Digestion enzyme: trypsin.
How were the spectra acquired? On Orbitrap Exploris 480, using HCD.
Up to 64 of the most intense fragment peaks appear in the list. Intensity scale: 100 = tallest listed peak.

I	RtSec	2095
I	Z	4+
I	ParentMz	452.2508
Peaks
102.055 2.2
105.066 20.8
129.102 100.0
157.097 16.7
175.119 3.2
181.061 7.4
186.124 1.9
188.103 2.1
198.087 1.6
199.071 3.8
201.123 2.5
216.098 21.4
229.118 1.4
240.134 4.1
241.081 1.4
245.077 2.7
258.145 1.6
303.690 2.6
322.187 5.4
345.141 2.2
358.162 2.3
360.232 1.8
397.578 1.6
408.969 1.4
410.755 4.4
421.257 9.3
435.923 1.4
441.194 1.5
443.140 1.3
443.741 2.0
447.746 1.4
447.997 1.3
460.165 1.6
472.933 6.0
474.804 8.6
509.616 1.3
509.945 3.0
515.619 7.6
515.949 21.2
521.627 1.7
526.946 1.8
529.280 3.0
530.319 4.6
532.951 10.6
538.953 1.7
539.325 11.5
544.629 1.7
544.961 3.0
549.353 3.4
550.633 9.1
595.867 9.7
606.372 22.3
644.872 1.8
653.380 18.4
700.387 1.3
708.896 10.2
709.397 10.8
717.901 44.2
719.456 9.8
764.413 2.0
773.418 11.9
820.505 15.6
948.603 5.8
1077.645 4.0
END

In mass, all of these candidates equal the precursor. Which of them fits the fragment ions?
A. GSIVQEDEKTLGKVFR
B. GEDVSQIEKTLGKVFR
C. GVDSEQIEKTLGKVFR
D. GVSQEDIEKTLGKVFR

Best fit: D

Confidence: secure, 99%
Peak labels: 102.06 -> immonium E | 129.10 -> a2 | 157.10 -> b2 | 175.12 -> y1 | 186.12 -> internal-GK | 188.10 -> internal-SQ-CO | 198.09 -> internal-SQ-H2O | 201.12 -> internal-DI-CO | 216.10 -> internal-SQ | 229.12 -> internal-DI | 240.13 -> internal-EK-H2O | 245.08 -> internal-ED | 258.15 -> internal-EK | 303.69 -> y5++ | 322.19 -> y2 | 345.14 -> internal-SQE | 358.16 -> internal-EDI | 360.23 -> y6++ | 397.58 -> y10+++ | 410.76 -> y7++ | 421.26 -> y3 | 435.92 -> y11+++ | 447.75 -> p-H2O++++ | 448.00 -> p-NH3++++ | 460.17 -> internal-SQED | 474.80 -> y8++ | 521.63 -> y13+++ | 530.32 -> y9-H2O++ | 539.33 -> y9++ | 544.63 -> b15+++ | 544.96 -> b15+++ iso1 | 549.35 -> y4 | 550.63 -> y14+++ | 595.87 -> y10++ | 606.37 -> y5 | 644.87 -> y11-NH3++ | 653.38 -> y11++ | 708.90 -> y12-H2O++ | 709.40 -> y12-H2O++ iso1 | 717.90 -> y12++ | 719.46 -> y6 | 773.42 -> y13-NH3++ | 820.51 -> y7 | 948.60 -> y8 | 1077.65 -> y9